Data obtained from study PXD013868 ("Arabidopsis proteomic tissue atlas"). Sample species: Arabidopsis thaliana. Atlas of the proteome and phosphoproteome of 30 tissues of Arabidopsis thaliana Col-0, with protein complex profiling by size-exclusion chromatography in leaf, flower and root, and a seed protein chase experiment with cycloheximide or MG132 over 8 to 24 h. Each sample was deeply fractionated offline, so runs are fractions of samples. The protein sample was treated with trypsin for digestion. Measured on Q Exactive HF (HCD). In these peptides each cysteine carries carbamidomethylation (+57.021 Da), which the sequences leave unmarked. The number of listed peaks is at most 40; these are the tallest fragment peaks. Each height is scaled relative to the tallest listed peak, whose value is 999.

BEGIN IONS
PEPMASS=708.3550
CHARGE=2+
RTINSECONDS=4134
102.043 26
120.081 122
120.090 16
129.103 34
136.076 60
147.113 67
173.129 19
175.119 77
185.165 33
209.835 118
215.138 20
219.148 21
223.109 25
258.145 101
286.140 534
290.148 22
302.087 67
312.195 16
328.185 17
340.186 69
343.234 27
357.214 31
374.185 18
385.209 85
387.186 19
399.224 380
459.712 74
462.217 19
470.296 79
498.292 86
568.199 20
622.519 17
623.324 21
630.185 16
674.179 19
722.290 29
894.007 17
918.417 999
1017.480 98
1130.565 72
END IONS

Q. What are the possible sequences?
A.
#1 DGILVPVSTEDDR | 99%

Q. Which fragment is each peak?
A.
175.12 → y1
258.15 → a3
286.14 → b3
290.15 → y2
385.21 → int PVST
399.22 → b4
459.71 → y8++
470.30 → a5
498.29 → b5
722.29 → y6
918.42 → y8
1017.48 → y9
1130.57 → y10

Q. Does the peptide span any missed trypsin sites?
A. No missed cleavages.